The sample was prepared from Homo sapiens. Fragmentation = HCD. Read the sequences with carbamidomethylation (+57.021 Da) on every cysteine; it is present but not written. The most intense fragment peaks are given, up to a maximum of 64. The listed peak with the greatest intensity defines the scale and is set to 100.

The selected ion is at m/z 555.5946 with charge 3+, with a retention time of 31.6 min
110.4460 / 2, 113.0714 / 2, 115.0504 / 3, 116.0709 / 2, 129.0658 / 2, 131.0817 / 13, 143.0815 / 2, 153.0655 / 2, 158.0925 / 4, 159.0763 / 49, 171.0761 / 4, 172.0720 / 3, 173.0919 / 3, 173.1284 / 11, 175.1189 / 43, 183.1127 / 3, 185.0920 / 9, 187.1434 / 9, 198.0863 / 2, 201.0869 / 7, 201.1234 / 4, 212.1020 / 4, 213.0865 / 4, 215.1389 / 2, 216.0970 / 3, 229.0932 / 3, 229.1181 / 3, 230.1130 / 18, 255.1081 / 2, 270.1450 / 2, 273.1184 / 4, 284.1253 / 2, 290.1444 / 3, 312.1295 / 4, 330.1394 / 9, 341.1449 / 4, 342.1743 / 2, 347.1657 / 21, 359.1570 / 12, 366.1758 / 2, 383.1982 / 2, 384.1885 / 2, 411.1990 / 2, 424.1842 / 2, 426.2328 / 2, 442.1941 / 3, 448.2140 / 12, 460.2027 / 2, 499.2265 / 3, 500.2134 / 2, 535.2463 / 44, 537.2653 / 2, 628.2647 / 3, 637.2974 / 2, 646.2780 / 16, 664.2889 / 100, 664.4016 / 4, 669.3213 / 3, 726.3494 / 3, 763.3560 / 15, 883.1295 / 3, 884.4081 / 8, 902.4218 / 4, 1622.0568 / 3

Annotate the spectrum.
* 175.1189 = y1
* 290.1444 = y2
* 347.1657 = y3
* 448.2140 = y4
* 535.2463 = y5
* 664.2889 = y6
* 763.3560 = y7
* 159.0763 = b2
* 230.1130 = b3
* 359.1570 = b4
* 460.2027 = b5
* 902.4218 = b10
* 158.0925 = y1-17
* 273.1184 = y2-17
* 330.1394 = y3-17
* 216.0970 = y4-17(2+)
* 646.2780 = y6-18
* 212.1020 = b3-18
* 341.1449 = b4-18
* 442.1941 = b5-18
* 669.3213 = b8-18
* 884.4081 = b10-18
* 131.0817 = a2
* 115.0504 = internal GG
* 129.0658 = internal GA
* 172.0720 = internal GN
* 173.0919 = internal AE-28
* 173.1284 = internal TV-28
* 183.1127 = internal TV-18
* 187.1434 = internal TL-28
* 201.0869 = internal AE
* 201.1234 = internal TV
* 215.1389 = internal TL
* 229.0932 = internal GGN
* 229.1181 = internal VE
* 342.1743 = internal LGGN

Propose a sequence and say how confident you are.
TGAETLGGNTVESTGDR - 0.99

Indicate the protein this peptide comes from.
Tumor necrosis factor receptor superfamily member 27 (EDA2R, Q9HAV5), residues 269 to 285.

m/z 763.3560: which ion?
That's y7 at m/z 763.3560, in other words the last 7 residues (VESTGDR), charge 1+.